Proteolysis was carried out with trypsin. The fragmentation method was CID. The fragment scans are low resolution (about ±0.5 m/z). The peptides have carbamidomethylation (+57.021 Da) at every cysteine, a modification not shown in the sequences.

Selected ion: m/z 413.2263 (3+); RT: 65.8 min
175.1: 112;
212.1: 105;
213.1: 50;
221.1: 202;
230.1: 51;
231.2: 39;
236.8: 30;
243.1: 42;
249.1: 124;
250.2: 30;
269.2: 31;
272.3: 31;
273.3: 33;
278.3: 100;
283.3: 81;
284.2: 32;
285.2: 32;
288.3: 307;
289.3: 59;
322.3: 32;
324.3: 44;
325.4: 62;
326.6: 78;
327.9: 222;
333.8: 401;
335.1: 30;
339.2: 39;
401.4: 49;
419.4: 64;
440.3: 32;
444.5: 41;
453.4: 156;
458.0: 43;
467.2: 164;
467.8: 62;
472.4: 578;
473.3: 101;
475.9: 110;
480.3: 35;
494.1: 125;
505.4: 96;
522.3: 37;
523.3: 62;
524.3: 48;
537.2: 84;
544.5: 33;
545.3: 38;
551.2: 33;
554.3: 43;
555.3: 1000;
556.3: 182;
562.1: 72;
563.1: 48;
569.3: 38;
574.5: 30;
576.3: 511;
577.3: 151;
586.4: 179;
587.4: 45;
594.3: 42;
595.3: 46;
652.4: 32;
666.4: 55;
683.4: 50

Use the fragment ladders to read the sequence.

With a charge of 3+, the precursor at m/z 413.2263 amounts to 1236.657 Da as a neutral molecule.

y-ion series, C-terminus onward, starting at 19.018 (water plus a proton):
y1 175.1: +156.1 = R
y2 288.3: +113.2 = L/I
y3 401.4: +113.1 = L/I
y4 472.4: +71.0 = A
y5 586.4: +114.0 = N
y6 683.4: +97.0 = P
Whole peptide (MH+) minus the last y ion: 554.3 = an unread stretch

For the b series, read from the N-terminus and start from a proton (1.007):
b? 440.3: +439.3 = an unread stretch
b? 555.3: +115.0 = D
b? 652.4: +97.1 = P

Combined: [439.3 Da]DPNALLR. These steps give only the mass of each gap. Each L may be isoleucine.

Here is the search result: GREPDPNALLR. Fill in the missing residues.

- GREP: calculated 439.218, observed 439.3
Its calculated mass is 1236.657 Da, and the precursor gives 1236.657.

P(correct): 0.99
Peaks accounted for:
175.1,y1
221.1,b4(2+)
278.3,b5(2+)
288.3,y2
401.4,y3
440.3,b4
472.4,y4
473.3,y4 iso1
475.9,b9(2+)
537.2,b5-H2O
555.3,b5
556.3,b5 iso1
586.4,y5
587.4,y5 iso1
652.4,b6
683.4,y6